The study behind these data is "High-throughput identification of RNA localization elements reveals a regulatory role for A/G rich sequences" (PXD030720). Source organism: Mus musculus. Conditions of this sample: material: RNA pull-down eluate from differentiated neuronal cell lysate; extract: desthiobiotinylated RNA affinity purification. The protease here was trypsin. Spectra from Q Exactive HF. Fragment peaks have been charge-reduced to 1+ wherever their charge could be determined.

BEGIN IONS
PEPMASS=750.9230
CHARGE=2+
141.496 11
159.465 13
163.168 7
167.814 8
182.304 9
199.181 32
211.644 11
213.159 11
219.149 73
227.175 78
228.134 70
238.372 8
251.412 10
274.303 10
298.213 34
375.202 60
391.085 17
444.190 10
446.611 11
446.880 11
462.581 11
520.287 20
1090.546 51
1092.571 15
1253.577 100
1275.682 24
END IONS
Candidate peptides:
1) LLAIGEVGLDFTPR (0.90)
Modifications: none; Monoisotopic mass: 1499.8348 Da; Precursor mass error: -2.2 ppm; Protein match: Putative deoxyribonuclease TATDN3 (Tatdn3, Q3U1C6); Position in protein: 99-112; Observed mass: 1499.831 Da; Residues the ladder does not order: G5-D10, F11-R14
Explained peaks: 199.181 (a2+) | 227.175 (b2+) | 298.213 (b3+) | 520.287 (y4+) | 1090.546 (y10+)